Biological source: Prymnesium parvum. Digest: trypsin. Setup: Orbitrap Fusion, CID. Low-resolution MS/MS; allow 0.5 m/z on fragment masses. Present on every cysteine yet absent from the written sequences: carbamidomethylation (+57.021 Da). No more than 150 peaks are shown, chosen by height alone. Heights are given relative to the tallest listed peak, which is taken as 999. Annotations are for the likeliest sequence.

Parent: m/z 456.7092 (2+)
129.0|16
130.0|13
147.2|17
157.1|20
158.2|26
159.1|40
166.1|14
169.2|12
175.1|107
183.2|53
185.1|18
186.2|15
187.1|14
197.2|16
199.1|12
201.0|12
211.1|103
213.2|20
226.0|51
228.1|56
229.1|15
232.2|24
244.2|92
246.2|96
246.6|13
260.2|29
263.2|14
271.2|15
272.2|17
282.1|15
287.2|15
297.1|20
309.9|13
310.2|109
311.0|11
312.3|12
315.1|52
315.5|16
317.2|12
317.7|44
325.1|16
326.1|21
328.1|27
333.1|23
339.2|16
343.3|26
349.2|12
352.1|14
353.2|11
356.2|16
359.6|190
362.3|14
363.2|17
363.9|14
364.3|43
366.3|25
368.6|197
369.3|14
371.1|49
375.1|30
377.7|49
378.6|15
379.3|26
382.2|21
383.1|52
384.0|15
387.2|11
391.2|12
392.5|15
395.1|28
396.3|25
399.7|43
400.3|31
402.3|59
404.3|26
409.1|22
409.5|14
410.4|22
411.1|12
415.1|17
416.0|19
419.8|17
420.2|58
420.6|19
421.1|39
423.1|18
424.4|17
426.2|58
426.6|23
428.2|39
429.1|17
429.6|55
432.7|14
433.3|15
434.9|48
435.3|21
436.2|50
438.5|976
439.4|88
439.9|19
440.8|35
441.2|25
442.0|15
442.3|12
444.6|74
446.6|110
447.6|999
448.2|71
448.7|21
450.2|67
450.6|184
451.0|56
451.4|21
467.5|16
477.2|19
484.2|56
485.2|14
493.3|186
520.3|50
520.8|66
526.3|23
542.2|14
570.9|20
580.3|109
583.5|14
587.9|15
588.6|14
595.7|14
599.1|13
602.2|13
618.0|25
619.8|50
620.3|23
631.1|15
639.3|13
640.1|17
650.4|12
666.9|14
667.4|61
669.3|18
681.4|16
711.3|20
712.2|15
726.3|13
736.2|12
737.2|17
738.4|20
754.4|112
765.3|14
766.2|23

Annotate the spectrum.
b_2 159.1; y_1 175.1; b_3-H2O 228.1; y_2 232.2; b_3 246.2; b_4-H2O 315.1; b_4 333.1; y_3 379.3; b_5-H2O 402.3; b_5 420.2; parent-H2O(2+) 447.6; y_5 493.3; y_6 580.3; y_7 667.4; b_9 738.4; y_8 754.4

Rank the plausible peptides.
ASSSSGGFGR, 0.99

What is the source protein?
Signal recognition particle SRP54 subunit M-domain domain-containing protein (AB1Y20_005042, A0AB34J5D7), residues 227 to 236.

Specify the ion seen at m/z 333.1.
m/z 333.1, ion b_4, the first 4 residues (ASSS), charge 1+.

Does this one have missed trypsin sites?
No, none.